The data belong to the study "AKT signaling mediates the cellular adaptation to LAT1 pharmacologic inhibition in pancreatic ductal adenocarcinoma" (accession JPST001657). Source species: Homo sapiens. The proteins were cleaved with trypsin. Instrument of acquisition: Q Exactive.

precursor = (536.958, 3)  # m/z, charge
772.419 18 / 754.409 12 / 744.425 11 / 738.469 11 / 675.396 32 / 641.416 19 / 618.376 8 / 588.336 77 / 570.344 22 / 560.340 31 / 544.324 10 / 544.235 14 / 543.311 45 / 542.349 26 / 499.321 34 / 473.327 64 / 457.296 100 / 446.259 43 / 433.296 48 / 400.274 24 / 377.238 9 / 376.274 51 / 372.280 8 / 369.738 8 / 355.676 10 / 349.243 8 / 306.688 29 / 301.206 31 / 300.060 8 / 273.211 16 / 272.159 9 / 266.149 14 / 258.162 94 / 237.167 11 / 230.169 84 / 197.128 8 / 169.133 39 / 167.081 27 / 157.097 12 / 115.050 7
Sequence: (tmt)-FS(ph)PPPVGGQGK(tmt) - firm
Mods: a TMT 6/10/11-plex tag on the N-terminus, phosphorylation on S2 and a TMT 6/10/11-plex tag on K11; Elemental formula: C65[13C]8H116N15[15N]2O21P; Calculated monoisotopic mass: 1607.8478 Da; Backbone bonds with an ion: 6 of 10; Protein match: Protein TANC2 (TANC2, Q9HCD6); Taxon: Homo sapiens; Order not fixed by the main ion series: P3-V6, G8-Q9
Peak labels: 230.169: whole tag, 349.243: a1, 376.274: y1, 377.238: b1, 433.296: y2, 446.259: b2-98, 543.311: b3-98, 544.235: b2, 544.324: y3-17, 618.376: y4, 675.396: y5